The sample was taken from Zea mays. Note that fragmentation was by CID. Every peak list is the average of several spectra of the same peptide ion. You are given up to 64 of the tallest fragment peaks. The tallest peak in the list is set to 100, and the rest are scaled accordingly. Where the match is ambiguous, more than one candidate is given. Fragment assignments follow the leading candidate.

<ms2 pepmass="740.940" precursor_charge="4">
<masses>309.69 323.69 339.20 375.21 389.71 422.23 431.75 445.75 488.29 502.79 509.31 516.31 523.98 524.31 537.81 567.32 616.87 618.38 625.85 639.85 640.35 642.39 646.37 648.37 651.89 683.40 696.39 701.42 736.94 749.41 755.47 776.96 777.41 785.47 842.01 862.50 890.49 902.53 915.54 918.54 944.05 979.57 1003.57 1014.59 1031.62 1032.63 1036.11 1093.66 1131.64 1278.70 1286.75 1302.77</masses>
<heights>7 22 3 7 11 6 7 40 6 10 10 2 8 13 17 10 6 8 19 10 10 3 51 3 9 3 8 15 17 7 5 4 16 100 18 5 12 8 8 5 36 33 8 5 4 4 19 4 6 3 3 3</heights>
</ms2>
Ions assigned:
m/z 323.69: b6^2
m/z 339.20: PAVA internal
m/z 445.75: b8^2
m/z 509.31: b5
m/z 516.31: y8^2
m/z 523.98: y14^3
m/z 524.31: y14^3+i
m/z 537.81: b10^2
m/z 618.38: a6
m/z 639.85: b12^2
m/z 640.35: b12^2+i
m/z 642.39: y5
m/z 646.37: b6
m/z 651.89: y11^2
m/z 696.39: b13^2
m/z 701.42: y12^2
m/z 736.94: y13^2
m/z 749.41: a7
m/z 755.47: y6
m/z 776.96: y14-NH3^2
m/z 777.41: b7
m/z 785.47: y14^2
m/z 842.01: y15^2
m/z 862.50: a8
m/z 890.49: b8
m/z 915.54: y16^2
m/z 918.54: y7
m/z 944.05: y17^2
m/z 979.57: y18^2
m/z 1003.57: b9
m/z 1014.59: y8-NH3
m/z 1031.62: y8
m/z 1032.63: y8+i
m/z 1036.11: y19^2
m/z 1278.70: b12
m/z 1302.77: y11
Putative peptide: ALRPAHMLLAGFLPAVATVLYLTLRPR (confidence 0.99)
Modified residues: none
Calculated mass: 2959.7310 Da
Matched intensity: 82%
Backbone bonds with an ion: 16 of 26
Stretches of unproven order: A1-A5, A17-V19, T23-R27